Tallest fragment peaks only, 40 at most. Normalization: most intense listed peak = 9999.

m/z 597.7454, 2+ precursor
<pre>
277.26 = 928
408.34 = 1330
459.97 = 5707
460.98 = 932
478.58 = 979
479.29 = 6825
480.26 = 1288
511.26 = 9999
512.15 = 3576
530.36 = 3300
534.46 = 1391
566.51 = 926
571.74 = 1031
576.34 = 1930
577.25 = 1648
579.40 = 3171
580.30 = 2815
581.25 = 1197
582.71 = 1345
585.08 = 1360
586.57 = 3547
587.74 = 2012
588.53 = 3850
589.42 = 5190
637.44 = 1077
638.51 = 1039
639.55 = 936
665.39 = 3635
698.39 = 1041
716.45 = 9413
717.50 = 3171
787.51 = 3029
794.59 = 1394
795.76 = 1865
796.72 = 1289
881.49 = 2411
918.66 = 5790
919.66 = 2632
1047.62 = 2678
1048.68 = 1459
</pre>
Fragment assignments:
| m/z | ion |
|---|---|
| 277.26 | y2 +EE |
| 408.34 | y3 +M |
| 479.29 | y4 +A |
| 665.39 | y6 +GE |
| 881.49 | y8 +SE |
| 530.36 | b5 |
| 716.45 | b7 +GE |
| 787.51 | b8 +A |
| 918.66 | b9 +M |
| 1047.62 | b10 +E |
| 698.39 | b7-H2O |
| 480.26 | y4 M+1 |
| 717.50 | b7 M+1 |
| 919.66 | b9 M+1 |
| 1048.68 | b10 M+1 |
Suggested sequence: VDVSEGEAMEE
Assignment confidence: secure
Mass error: +0.4 ppm | Matched intensity: 45% | Bonds covered: 6 of 10 | Residues whose order the peaks leave open: V1-V3, S4-E5, G6-E7

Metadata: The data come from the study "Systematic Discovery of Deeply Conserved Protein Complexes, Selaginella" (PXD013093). Origin (species): Selaginella moellendorffii. Experimental condition: run type: fraction series; material: green tissue; extract: native protein extract, size exclusion chromatography; fraction: SEC fraction 12. Digestion was done with trypsin. Instrument | Orbitrap Fusion Lumos. The fragment scans are low resolution (about ±0.5 m/z).